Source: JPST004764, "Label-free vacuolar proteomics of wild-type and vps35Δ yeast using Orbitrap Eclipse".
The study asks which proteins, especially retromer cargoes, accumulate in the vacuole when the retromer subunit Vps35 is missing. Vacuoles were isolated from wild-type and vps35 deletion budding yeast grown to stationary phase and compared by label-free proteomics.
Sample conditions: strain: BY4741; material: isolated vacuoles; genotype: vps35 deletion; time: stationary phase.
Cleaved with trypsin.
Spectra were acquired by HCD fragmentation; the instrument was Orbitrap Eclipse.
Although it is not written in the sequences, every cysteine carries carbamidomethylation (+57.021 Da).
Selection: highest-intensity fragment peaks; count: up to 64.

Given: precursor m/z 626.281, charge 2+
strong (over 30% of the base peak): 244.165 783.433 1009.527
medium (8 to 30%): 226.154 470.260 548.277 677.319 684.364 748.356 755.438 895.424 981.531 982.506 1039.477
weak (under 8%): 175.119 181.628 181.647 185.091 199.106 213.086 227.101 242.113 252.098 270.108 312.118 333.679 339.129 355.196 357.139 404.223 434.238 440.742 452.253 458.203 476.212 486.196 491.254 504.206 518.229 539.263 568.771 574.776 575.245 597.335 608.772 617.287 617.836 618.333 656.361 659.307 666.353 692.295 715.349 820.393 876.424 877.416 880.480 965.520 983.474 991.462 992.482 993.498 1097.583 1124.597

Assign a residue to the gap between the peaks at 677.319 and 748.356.
A gap of 71.037 fits alanine (A), residue mass 71.037.

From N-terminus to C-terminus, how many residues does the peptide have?
It contains 13 residues.

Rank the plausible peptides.
DPGSFAEGSGATR
Reliability: 0.99

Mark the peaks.
175.119 y(1), 185.091 a(2), 213.086 b(2), 242.113 a(3), 252.098 b(3)-H2O, 270.108 b(3), 339.129 b(4)-H2O, 357.139 b(4), 404.223 y(4), 476.212 a(5), 486.196 b(5)-H2O, 491.254 y(5), 504.206 b(5), 548.277 y(6), 568.771 y(12)^2, 575.245 b(6), 659.307 y(7)-H2O, 677.319 y(7), 748.356 y(8), 877.416 y(9)-H2O, 895.424 y(9), 1039.477 y(11)